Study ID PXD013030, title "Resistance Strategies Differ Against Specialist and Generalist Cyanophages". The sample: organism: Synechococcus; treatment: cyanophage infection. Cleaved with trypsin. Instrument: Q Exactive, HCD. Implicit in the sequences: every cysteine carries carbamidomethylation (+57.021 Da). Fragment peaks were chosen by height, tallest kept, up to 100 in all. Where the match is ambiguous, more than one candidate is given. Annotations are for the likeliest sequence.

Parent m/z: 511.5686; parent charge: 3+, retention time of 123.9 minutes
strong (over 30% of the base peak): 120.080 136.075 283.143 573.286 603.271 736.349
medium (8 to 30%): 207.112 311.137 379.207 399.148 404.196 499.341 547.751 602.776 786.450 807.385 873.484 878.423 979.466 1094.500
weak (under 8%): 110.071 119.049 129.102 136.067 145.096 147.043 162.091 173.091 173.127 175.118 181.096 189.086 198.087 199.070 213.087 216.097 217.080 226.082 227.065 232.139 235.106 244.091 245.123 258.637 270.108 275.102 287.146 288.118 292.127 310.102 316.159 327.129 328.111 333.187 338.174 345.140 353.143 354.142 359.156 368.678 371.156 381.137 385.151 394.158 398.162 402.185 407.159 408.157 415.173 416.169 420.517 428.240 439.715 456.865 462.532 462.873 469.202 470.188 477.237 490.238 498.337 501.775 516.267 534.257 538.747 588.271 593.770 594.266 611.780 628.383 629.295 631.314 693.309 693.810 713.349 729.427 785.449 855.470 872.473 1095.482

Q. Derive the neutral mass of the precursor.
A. From (m/z − 1.00728) × 3 we get 1531.684 Da.

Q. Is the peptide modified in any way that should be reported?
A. No modification to report.

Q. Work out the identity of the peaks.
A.
110.071,H immonium
120.080,F immonium
136.075,Y immonium
145.096,int. TA-CO
173.091,int. TA
175.118,y1
189.086,int. DT-CO
199.070,int. DT-H2O
207.112,int. AY-CO
216.097,int. QD-CO
217.080,int. DT
232.139,y2
235.106,int. AY
244.091,int. QD
258.637,y4^2
270.108,int. DTA-H2O
283.143,a2
287.146,y5^2
288.118,int. DTA
292.127,int. YQ
311.137,b2
327.129,int. QDT-H2O
345.140,int. QDT
359.156,int. DTAA
368.678,y6^2
379.207,y3
404.196,y7^2
439.715,y8^2
490.238,y9^2
516.267,y4
538.747,y10-H2O^2
547.751,y10^2
573.286,y5
602.776,y11-H2O^2
603.271,y11-NH3^2
611.780,y11^2
693.309,y12^2
693.810,y12^2+i
736.349,y6
807.385,y7
878.423,y8
979.466,y9
1094.500,y10

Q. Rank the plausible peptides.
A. FYQDTAAYGHFGR
Match probability: 0.99
Not ruled out: nothing close

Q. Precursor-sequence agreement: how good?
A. The deviation from the calculated m/z of 511.5688 is -0.3 ppm.

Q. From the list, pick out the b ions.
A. b2.

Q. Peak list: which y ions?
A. y1, y2, y3, y4, y5, y6, y7, y8, y9, y10, y11 and y12.